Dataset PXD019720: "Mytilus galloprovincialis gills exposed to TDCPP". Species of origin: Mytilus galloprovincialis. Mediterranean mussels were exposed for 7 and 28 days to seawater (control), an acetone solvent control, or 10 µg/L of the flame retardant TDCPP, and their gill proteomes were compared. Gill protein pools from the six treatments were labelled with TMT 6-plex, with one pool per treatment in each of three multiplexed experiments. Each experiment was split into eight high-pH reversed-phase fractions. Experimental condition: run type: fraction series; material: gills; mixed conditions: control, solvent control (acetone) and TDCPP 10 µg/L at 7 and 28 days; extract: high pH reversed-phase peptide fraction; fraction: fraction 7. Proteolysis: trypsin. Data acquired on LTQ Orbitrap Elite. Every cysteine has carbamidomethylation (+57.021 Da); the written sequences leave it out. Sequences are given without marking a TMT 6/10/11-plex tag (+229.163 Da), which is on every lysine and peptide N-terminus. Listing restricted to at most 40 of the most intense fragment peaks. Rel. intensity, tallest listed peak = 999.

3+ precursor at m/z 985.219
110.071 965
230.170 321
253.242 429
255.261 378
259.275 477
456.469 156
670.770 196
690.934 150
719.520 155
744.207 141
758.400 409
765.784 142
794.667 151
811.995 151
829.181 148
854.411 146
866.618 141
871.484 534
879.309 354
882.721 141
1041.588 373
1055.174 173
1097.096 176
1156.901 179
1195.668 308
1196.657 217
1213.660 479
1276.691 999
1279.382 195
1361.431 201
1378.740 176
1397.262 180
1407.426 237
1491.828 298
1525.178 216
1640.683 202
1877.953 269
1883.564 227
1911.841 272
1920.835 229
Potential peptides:
1) NWEVLIGATHLLTPEGFLEDLK | toss-up, 60%
Peak identities:
y9+ 1276.691
b4+ 758.400
b5+ 871.484
b7+ 1041.588
b9-H2O+ 1195.668
imm. H 110.071
tag ion 230.170